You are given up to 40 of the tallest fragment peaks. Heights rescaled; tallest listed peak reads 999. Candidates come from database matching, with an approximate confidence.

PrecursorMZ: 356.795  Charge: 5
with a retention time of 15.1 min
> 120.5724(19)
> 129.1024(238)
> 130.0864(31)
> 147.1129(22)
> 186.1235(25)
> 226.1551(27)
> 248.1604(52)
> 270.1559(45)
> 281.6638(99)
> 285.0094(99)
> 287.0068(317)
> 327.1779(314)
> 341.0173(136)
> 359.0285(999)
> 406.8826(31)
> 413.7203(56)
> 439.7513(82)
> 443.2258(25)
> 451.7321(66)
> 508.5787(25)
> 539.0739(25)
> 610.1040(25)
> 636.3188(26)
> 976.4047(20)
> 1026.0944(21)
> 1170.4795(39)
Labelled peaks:
147.1129,y1
248.1604,y2
281.6638,y5²⁺
451.7321,y8²⁺
270.1559,b4²⁺
327.1779,b5²⁺
439.7513,b7²⁺
406.8826,b10³⁺
129.1024,y1-H2O
130.0864,y1-NH3
636.3188,b5-NH3
Candidate: RRPENPKPQDGKETK, 0.90
Theoretical neutral mass: 1778.9387 Da
Matched intensity: 35%
Cleavages seen: 6 of 14
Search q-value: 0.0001
Source protein: Y-box-binding protein 1 (YBX1, P67809)
Location: 290-304
Measured neutral mass: 1778.939 Da

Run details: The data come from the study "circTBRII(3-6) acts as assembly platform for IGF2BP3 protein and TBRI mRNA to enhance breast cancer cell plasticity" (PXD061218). The material is from Homo sapiens. Recorded for this sample: strain: MDA-MB-231; material: cell lysate; extract: RNA pull-down with biotinylated antisense probe, on-bead tryptic digest. The proteins were cleaved with trypsin. Acquisition: HCD on Orbitrap Exploris 480.